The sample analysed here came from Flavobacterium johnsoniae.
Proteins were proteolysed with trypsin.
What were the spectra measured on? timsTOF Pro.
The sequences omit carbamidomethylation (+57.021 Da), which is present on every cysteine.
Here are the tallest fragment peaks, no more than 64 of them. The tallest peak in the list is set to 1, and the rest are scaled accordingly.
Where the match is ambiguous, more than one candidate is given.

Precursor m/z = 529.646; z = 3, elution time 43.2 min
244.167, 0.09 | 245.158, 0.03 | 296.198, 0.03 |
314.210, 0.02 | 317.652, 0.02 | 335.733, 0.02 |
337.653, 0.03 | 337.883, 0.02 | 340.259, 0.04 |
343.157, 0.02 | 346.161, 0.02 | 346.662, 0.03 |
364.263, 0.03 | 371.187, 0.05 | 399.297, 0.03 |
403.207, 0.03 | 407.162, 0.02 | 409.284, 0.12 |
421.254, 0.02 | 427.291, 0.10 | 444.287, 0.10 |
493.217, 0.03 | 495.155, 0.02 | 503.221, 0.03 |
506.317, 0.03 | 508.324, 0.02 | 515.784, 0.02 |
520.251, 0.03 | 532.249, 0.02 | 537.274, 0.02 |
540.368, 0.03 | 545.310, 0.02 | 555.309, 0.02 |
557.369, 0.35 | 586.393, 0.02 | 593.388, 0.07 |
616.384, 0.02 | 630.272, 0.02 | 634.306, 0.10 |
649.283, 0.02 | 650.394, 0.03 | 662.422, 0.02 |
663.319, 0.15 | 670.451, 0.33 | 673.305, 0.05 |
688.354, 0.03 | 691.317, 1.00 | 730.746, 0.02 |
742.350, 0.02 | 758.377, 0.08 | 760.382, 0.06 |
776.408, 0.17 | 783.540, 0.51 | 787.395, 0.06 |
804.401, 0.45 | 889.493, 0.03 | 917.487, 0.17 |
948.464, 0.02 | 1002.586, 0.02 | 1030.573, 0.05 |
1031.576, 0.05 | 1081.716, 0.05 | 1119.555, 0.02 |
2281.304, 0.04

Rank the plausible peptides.
ARYENGILLLSIPK [0.99]

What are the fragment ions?
b6: 691.32
y7: 783.54
b7: 804.40
y5: 557.37
y6: 670.45
a7: 776.41
b8: 917.49
a6: 663.32
LLLS internal: 427.29
b5: 634.31
y4: 444.29
y2: 244.17
b9 M+1: 1031.58
b9: 1030.57
b6-18: 673.31
ILL internal: 340.26
a8: 889.49
b4-17: 503.22
b6-17^2: 337.65
LLS-18 internal: 296.20
b4: 520.25
y6^2: 335.73
b6^2: 346.16
LLS internal: 314.21
b5^2: 317.65
b9^2: 515.78

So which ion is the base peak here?
The ion observed at m/z 691.317 is b6. It represents the first 6 residues (ARYENG), charge 1+.

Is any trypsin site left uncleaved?
1 found, after R2.

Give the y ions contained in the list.
y2, y4, y5, y6 and y7.